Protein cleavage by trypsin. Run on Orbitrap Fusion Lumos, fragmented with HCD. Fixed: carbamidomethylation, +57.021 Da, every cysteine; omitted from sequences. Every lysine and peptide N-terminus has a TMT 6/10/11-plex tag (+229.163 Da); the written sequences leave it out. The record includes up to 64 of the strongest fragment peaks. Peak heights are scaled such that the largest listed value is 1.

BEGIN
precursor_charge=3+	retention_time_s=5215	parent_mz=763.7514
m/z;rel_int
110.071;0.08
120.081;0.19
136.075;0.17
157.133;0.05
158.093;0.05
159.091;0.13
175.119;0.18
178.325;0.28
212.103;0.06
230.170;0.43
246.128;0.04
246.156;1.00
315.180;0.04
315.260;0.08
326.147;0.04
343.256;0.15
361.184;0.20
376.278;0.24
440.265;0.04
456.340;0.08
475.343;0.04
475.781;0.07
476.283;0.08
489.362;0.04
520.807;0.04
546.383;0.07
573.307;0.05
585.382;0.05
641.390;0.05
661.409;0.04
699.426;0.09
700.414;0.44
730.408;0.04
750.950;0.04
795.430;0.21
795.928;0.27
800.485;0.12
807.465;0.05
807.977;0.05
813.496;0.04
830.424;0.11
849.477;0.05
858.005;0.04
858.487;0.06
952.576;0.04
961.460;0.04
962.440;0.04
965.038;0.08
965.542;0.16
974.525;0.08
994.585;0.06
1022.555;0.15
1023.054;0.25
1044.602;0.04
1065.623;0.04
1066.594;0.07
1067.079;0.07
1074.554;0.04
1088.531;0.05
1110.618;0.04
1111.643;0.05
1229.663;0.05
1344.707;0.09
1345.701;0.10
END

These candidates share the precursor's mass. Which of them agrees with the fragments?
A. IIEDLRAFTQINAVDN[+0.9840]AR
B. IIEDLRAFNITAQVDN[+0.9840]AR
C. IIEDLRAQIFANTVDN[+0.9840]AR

Which one? C, IIEDLRAQIFANTVDN[+0.9840]AR.

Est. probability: 99%
Interpreted peaks: 120.081: imm. F, 158.093: y1-17, 175.119: y1, 230.170: intact tag, 246.156: y2, 315.260: a1, 343.256: b1, 361.184: y3, 456.340: b2, 585.382: b3, 641.390: b9^2, 700.414: b4, 795.430: y14^2, 795.928: y14^2+i, 807.465: b12^2, 813.496: b5, 849.477: b13-17^2, 858.005: b13^2, 952.576: b6-17, 965.038: b15^2, 965.542: b15^2+i, 1022.555: b16^2, 1023.054: b16^2+i